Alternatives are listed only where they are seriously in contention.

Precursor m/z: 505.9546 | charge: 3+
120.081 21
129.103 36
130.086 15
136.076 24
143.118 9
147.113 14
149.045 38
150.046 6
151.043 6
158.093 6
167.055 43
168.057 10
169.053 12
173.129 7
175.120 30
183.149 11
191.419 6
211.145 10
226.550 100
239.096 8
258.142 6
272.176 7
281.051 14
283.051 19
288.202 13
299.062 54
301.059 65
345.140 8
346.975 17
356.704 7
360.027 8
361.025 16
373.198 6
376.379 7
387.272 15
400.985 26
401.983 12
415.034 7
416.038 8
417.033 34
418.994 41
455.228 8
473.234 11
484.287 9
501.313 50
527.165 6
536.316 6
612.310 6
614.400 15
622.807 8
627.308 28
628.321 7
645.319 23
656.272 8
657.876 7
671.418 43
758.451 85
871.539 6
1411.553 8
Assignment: ATKDAGTISGLNVLR
How sure: confident, 99%
Molecular formula: C64H114N20O22 | Explained intensity: 30% | Bond coverage: 8 of 14 | Observed mass: 1514.842 Da
Annotated peaks: 758.45 y7; 501.31 y4; 671.42 y6; 175.12 y1; 627.31 b7-H2O; 645.32 b7; 614.40 y5; 387.27 y3; 288.20 y2; 484.29 y4-NH3; 345.14 internal DAGT; 871.54 y8; 158.09 y1-NH3; 258.14 internal ISG

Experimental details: Sample from Fomitopsis pinicola. Protein cleavage by trypsin. Source instrument: Orbitrap Exploris 480.